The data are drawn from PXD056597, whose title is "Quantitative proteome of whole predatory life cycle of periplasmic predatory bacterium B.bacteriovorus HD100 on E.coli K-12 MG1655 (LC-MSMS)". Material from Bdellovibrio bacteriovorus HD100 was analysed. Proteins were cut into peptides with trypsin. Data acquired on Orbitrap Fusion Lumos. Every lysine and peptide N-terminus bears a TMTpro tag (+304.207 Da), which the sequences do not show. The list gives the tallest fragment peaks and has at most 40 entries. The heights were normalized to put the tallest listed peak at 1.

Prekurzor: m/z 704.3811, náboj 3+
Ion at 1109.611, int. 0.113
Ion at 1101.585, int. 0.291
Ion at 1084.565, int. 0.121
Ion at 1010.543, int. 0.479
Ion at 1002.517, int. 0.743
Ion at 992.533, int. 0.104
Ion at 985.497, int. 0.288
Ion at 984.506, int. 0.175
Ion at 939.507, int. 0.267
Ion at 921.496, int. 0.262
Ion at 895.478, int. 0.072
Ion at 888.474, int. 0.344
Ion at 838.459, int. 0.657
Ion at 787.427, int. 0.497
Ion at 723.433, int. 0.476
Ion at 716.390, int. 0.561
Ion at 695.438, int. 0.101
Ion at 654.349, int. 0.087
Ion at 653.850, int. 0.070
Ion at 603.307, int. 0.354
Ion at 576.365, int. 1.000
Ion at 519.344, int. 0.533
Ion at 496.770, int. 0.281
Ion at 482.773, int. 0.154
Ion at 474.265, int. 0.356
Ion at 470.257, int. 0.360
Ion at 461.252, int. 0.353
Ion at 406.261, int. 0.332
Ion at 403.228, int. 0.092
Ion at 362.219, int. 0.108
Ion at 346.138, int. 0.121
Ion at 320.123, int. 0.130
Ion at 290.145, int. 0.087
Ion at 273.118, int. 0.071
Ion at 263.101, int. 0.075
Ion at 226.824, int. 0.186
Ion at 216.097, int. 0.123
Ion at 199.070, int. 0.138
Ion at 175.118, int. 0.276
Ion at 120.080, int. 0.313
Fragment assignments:
* 175.12 = y1
* 290.15 = y2
* 403.23 = y3
* 474.27 = y4
* 603.31 = y5
* 716.39 = y6
* 787.43 = y7
* 888.47 = y8
* 1002.52 = y9
* 1101.59 = y10
* 406.26 = b1
* 519.34 = b2
* 576.37 = b3
* 723.43 = b4
* 838.46 = b5
* 939.51 = b6
* 1010.54 = b7
* 1109.61 = b8
* 273.12 = y2-NH3
* 984.51 = y9-H2O
* 985.50 = y9-NH3
* 1084.57 = y10-NH3
* 921.50 = b6-H2O
* 992.53 = b7-H2O
* 695.44 = a4
* 216.10 = internal-NT
* 263.10 = internal-FD
* 320.12 = internal-GFD
* 120.08 = immonium F
Proposed sequence: TIGFDTAVNTALEAIDR (very high, 99%)
Mods: only the fixed ones; Theoretical neutral mass: 2110.1231 Da; Precursor mass error: -0.8 ppm; Bond coverage: 16 of 16; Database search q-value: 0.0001; Measured neutral mass: 2110.121 Da; Order not fixed by the main ion series: none